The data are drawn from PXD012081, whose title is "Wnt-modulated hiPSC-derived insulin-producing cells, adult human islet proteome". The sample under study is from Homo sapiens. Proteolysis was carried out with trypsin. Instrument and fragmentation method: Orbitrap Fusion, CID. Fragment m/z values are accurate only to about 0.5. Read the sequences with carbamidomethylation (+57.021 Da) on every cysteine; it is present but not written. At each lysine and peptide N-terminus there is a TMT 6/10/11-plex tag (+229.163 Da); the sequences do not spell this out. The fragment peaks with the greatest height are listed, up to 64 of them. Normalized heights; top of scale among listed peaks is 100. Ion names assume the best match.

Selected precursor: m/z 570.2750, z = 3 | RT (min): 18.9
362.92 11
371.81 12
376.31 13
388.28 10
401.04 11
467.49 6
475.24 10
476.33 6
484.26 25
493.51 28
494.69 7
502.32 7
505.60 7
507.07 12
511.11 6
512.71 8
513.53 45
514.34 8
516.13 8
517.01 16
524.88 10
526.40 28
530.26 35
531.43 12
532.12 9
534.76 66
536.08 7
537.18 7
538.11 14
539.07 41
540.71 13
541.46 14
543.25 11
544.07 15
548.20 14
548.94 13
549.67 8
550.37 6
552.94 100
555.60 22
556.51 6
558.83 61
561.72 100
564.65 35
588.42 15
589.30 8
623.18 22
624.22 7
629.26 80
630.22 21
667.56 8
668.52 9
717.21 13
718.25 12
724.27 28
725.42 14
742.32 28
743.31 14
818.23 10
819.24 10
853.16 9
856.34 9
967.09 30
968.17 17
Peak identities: y4 (536.08), y5 +S (623.18), y6 +T (724.27), y9 2+ +INE (540.71), b3 +DGQ (530.26), b4 +V (629.26), b5 +I (742.32), b6 +N (856.34), b8-H2O 2+ (534.76), a3 (502.32), y8 2+ or b7-H2O 2+ (484.26), b3 isotope (531.43), y5 isotope (624.22), b4 isotope (630.22), y6 isotope (725.42), b5 isotope (743.31)
Peptide: DGQVINETSQHHD (99%)
Modifications: only the fixed ones | Molecular formula: C67[13C]4H110N21[15N]O27 | Precursor error: +1.0 ppm | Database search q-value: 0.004 | Taxon: Homo sapiens | Observed mass: 1707.803 Da | Stretches of unproven order: D1-Q3, Q10-D13